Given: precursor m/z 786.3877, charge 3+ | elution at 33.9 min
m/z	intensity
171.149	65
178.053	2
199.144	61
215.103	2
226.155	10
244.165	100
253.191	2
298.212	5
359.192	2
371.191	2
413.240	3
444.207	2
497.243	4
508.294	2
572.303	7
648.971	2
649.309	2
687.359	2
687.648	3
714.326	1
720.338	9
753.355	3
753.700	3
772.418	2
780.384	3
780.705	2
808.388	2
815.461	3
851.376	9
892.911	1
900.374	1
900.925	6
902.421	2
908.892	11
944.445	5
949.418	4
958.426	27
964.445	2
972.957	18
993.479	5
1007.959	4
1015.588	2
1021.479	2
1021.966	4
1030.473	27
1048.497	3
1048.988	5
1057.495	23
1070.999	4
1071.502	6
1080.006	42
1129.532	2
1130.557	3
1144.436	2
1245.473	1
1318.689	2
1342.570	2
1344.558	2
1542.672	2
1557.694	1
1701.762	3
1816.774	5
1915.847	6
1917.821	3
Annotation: 244.165 -> y2 +PK, 359.192 -> y3 +D, 687.359 -> y6 +NTL, 815.461 -> y7 +K, 1015.588 -> y9 +TV, 508.294 -> y9++, 1318.689 -> y12 +STD, 808.388 -> y14++ +C[+57.0215]H, 900.925 -> y16++ +GQ, 944.445 -> y17++ +S, 972.957 -> y18++ +G, 1030.473 -> y19++ +D, 1080.006 -> y20++ +V, 720.338 -> y20+++, 1129.532 -> y21++ +V, 199.144 -> b2 +VV, 298.212 -> b3 +V, 413.240 -> b4 +D, 1342.570 -> b13, 1542.672 -> b15 +TV, 892.911 -> b17++ +KN, 1057.495 -> b20++ +TLD, 226.155 -> y2-H2O, 964.445 -> y18-NH3++, 1021.479 -> y19-H2O++, 1021.966 -> y19-NH3++, 1070.999 -> y20-H2O++, 1071.502 -> y20-NH3++, 1048.497 -> b20-H2O++, 1048.988 -> b20-NH3++, 171.149 -> a2, 780.384 -> p-H2O+++, 780.705 -> p-NH3+++, 215.103 -> int(VD), 371.191 -> int(VVDG), 444.207 -> int(NTLD)
Peptide matches:
1) VVVDGSGQC[+57.0215]HSTDTVKNTLDPK 0.99
PTMs: carbamidomethylation on C9 | Chemical formula: C97H161N29O37S | Monoisotopic mass: 2356.1329 Da | Error: +3.6 ppm | Explained intensity: 78% | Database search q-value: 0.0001 | Protein match: E3 ubiquitin-protein ligase SMURF2 (SMURF2, Q9HAU4) | Location: 39-60 | Measured neutral mass: 2356.141 Da | Order not fixed by the main ion series: G7-Q8, C9-H10, S11-D13, T14-V15, T18-L19, P21-K22

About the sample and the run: Sample organism: Homo sapiens. Sample details: strain: HEK-293T; material: cells. Proteolytic enzyme: trypsin. The spectra come from Q Exactive, and fragmentation was by HCD.